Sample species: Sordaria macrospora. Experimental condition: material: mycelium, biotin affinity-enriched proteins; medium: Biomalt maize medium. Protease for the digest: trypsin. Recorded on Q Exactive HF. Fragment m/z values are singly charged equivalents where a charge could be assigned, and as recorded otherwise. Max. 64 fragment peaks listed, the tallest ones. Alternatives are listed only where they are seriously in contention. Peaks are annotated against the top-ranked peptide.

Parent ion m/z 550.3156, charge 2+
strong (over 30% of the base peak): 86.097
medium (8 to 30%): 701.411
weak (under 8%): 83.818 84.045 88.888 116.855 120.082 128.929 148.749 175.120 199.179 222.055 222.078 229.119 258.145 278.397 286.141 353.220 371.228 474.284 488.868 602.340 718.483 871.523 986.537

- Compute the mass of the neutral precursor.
  The neutral mass is 1098.617 Da, from (m/z − 1.00728) × 2.

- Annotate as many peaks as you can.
  175.120 y1 +R, 474.284 y3 +WI, 602.340 y4 +Q, 701.411 y5 +V, 871.523 y7 +GI, 986.537 y8 +N(+0.98), 229.119 b2 +IN(+0.98), 286.141 b3 +G, 258.145 a3, 84.045 immonium Q-NH3, 86.097 immonium L/I

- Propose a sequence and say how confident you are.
  IN(+0.98)GIVQWIR (confidence 99%)